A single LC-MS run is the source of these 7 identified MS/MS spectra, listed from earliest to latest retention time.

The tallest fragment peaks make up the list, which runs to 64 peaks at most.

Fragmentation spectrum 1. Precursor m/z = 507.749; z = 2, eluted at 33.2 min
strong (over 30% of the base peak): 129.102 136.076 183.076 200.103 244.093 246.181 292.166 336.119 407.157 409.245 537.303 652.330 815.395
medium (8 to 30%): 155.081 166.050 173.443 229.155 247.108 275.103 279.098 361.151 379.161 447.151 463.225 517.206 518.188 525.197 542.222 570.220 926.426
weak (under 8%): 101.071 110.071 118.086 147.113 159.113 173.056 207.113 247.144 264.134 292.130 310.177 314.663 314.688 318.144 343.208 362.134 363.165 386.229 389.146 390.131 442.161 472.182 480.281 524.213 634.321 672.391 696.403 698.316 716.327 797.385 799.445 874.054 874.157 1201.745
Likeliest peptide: AQYDGAYKV
Certainty: firm
Explained intensity: 66%
Cleavages seen: 7 of 8
From protein: Pyruvate dehydrogenase E1 component subunit beta, mitochondrial (PDHB, P11177)
Protein's organism: Homo sapiens
Identified fragments: 118.086 = y1+, 246.181 = y2+, 409.245 = y3+, 480.281 = y4+, 537.303 = y5+, 652.330 = y6+, 815.395 = y7+, 200.103 = b2+, 363.165 = b3+, 229.155 = y2-NH3+, 634.321 = y6-H2O+, 797.385 = y7-H2O+, 926.426 = y8-NH3+, 463.225 = y8-H2O++, 183.076 = b2-NH3+, 517.206 = b5-H2O+, 518.188 = b5-NH3+, 173.056 = int. DG, 244.093 = int. DGA, 264.134 = int. QY-CO, 279.098 = int. YD, 292.130 = int. QY, 292.166 = int. YK, 336.119 = int. YDG, 407.157 = int. QYD, 101.071 = imm(Q), 136.076 = imm(Y)

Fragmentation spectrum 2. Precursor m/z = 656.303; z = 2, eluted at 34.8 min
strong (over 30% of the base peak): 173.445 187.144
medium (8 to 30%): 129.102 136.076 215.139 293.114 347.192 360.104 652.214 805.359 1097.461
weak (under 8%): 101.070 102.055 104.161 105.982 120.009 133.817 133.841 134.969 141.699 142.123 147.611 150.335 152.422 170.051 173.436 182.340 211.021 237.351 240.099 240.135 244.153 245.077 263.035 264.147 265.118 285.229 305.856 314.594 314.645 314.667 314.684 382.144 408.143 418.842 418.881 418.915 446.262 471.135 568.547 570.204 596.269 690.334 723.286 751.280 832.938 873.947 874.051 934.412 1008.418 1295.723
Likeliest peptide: TIYEDEDVKEA
Certainty: firm
Explained intensity: 56%
Cleavages seen: 6 of 10
From protein: Cytochrome b-c1 complex subunit 7 (UQCRB, P14927)
Protein's organism: Homo sapiens
Identified fragments: 347.192 = y3+, 446.262 = y4+, 690.334 = y6+, 805.359 = y7+, 934.412 = y8+, 1097.461 = y9+, 215.139 = b2+, 187.144 = a2+, 245.077 = int. ED, 265.118 = int. YE-CO, 293.114 = int. YE, 360.104 = int. DED, 408.143 = int. YED, 102.055 = imm(E), 136.076 = imm(Y)

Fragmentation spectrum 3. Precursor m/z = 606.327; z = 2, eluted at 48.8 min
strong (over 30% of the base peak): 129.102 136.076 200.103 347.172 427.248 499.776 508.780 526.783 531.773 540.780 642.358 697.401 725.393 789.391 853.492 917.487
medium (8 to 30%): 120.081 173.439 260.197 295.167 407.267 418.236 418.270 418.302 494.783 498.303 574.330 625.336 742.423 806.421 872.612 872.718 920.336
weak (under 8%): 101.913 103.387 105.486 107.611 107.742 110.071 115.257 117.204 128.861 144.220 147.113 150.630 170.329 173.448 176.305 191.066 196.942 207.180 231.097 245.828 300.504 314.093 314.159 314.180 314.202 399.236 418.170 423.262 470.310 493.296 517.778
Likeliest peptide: REIVSGM(+15.99)KYI
Certainty: firm
Explained intensity: 40%
Cleavages seen: 7 of 9
From protein: Rho GDP-dissociation inhibitor 1 (ARHGDIA, P52565)
Protein's organism: Homo sapiens
Identified fragments: 295.167 = y2+, 423.262 = y3+, 314.159 = y5++, 399.236 = b3+, 498.303 = b4+, 642.358 = b6+, 789.391 = b7+, 917.487 = b8+, 540.780 = b9++, 625.336 = b6-NH3+, 725.393 = b7-CH4SO+, 853.492 = b8-CH4SO+, 531.773 = b9-H2O++, 470.310 = a4+, 574.330 = parent-CH4SO++, 136.076 = imm(Y)

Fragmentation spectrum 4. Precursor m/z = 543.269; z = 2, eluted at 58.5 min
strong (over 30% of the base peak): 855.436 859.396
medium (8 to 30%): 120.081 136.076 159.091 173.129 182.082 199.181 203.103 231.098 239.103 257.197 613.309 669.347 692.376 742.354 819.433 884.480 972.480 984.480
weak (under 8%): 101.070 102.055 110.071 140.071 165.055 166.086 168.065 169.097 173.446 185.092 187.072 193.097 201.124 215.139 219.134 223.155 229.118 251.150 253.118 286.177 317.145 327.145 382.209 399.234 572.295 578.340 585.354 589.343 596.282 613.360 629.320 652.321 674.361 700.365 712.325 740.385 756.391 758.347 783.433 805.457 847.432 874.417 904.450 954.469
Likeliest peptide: TELERAFGY
Certainty: firm
Explained intensity: 47%
Cleavages seen: 7 of 8
From protein: Serine/arginine-rich splicing factor 3 (SRSF3, P84103)
Protein's organism: Homo sapiens
Identified fragments: 182.082 = y1+, 239.103 = y2+, 613.309 = y5+, 742.354 = y6+, 855.436 = y7+, 984.480 = y8+, 231.098 = b2+, 700.365 = b6+, 847.432 = b7+, 904.450 = b8+, 596.282 = y5-NH3+, 203.103 = a2+, 819.433 = a7+, 399.234 = int. LER, 102.055 = imm(E), 120.081 = imm(F), 136.076 = imm(Y)

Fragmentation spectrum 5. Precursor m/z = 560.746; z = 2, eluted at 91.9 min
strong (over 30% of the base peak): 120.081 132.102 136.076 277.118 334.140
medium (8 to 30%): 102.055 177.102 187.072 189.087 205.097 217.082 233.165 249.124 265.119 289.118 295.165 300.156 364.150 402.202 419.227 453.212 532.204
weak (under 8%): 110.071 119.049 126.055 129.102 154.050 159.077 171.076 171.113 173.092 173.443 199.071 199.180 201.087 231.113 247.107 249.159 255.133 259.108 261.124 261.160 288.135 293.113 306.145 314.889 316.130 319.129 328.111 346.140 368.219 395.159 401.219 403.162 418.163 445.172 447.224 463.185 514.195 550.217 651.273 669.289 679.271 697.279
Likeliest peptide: SEFEGFEYI
Certainty: firm
Explained intensity: 73%
Cleavages seen: 6 of 8
Identified fragments: 132.102 = y1+, 295.165 = y2+, 217.082 = b2+, 364.150 = b3+, 550.217 = b5+, 697.279 = b6+, 199.071 = b2-H2O+, 346.140 = b3-H2O+, 532.204 = b5-H2O+, 679.271 = b6-H2O+, 189.087 = a2+, 669.289 = a6+, 159.077 = int. EG-CO, 177.102 = int. GF-CO, 187.072 = int. EG, 205.097 = int. GF, 249.124 = int. EF-CO, 259.108 = int. EF-H2O, 265.119 = int. EY-CO, 277.118 = int. EF, 293.113 = int. EY, 316.130 = int. FEG-H2O, 334.140 = int. FEG, 463.185 = int. EFEG, 102.055 = imm(E), 120.081 = imm(F), 136.076 = imm(Y)

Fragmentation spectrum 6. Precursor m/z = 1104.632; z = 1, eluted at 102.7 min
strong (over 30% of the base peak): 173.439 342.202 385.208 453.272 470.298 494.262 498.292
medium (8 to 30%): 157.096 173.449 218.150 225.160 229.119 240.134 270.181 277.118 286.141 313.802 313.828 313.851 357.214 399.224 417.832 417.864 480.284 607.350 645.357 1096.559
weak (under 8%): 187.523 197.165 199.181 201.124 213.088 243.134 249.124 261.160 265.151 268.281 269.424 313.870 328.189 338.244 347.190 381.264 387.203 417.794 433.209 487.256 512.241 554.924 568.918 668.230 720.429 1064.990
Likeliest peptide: GVIDLIFEKA
Certainty: firm
Explained intensity: 49%
Cleavages seen: 7 of 9
From protein: Eukaryotic translation initiation factor 4 gamma 1 (EIF4G1, Q04637)
Protein's organism: Homo sapiens
Identified fragments: 218.150 = y2+, 347.190 = y3+, 494.262 = y4+, 607.350 = y5+, 720.429 = y6+, 157.096 = b2+, 270.181 = b3+, 385.208 = b4+, 498.292 = b5+, 480.284 = b5-H2O+, 357.214 = a4+, 470.298 = a5+, 328.189 = int. VID, 342.202 = int. IDL

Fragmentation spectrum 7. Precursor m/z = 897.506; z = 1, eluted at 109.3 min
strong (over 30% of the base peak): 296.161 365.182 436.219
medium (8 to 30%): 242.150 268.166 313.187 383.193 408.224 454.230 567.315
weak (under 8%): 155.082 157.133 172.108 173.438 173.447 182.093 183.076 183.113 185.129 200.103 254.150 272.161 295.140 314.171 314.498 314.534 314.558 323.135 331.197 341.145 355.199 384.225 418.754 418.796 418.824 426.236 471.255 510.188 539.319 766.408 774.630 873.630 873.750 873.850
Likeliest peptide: (-17.03)-QAISAIQAL
Certainty: firm
Explained intensity: 87%
Cleavages seen: 6 of 8
From protein: Mediator of RNA polymerase II transcription subunit 27 (MED27, Q6P2C8)
Protein's organism: Homo sapiens
Identified fragments: 331.197 = y3+, 183.076 = b2+, 296.161 = b3+, 383.193 = b4+, 454.230 = b5+, 567.315 = b6+, 766.408 = b8+, 185.129 = y2-H2O+, 313.187 = y3-H2O+, 365.182 = b4-H2O+, 436.219 = b5-H2O+, 155.082 = a2+, 268.166 = a3+, 355.199 = a4+, 426.236 = a5+, 539.319 = a6+, 172.108 = int. QA-CO, 200.103 = int. QA, 242.150 = int. IQ, 254.150 = int. AIS-H2O, 272.161 = int. AIS, 384.225 = int. AIQA

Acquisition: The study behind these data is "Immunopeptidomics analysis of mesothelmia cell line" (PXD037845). Sample from Homo sapiens. The peptides were measured without protease digestion. The instrument was Orbitrap Fusion.